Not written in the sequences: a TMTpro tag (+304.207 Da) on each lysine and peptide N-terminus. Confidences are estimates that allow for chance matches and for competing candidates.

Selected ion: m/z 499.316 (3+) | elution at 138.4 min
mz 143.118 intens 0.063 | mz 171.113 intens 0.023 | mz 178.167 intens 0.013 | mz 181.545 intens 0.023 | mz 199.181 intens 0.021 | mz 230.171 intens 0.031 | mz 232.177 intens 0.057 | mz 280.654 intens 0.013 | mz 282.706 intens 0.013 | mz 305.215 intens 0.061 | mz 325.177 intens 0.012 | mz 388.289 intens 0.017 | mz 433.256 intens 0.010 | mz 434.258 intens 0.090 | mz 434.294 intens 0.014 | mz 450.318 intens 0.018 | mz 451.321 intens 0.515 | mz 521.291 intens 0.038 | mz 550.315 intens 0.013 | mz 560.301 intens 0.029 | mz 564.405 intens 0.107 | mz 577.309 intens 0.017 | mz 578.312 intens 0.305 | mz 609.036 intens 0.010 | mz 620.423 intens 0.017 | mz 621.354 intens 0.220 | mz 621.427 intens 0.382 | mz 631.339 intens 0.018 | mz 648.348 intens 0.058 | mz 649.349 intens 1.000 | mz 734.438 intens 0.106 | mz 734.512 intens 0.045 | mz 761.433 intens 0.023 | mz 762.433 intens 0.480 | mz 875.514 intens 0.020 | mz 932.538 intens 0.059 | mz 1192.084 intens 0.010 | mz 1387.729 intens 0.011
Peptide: ESGALLGLK
Confidence: 0.99
Mods: only the fixed ones
Chemical formula: C55[13C]14H120N12[15N]4O19
Calculated monoisotopic mass: 1494.9267 Da
Explained intensity: 91%
Bond coverage: 8 of 8
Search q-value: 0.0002
Precursor neutral mass: 1494.926 Da
Residues the ladder does not order: none
Peak assignments: 143.118 is internal LG-CO; 171.113 is internal LG; 282.706 is y2(2+); 305.215 is intact tag; 434.258 is b1; 434.294 is y1-NH3; 451.321 is y1; 521.291 is b2; 550.315 is a3; 560.301 is b3-H2O; 564.405 is y2; 578.312 is b3; 621.354 is a4; 621.427 is y3; 631.339 is b4-H2O; 649.349 is b4; 734.438 is a5; 734.512 is y4; 762.433 is b5; 875.514 is b6; 932.538 is b7

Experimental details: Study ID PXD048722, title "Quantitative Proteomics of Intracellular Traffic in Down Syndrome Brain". Sampled organism(s): Mus musculus. Sample details: strain: Ts65Dn x B6C3F1 offspring; material: cerebral cortex synaptic fraction; extract: Triton-insoluble synaptic fraction. Protease used: trypsin. The data come from Orbitrap Fusion.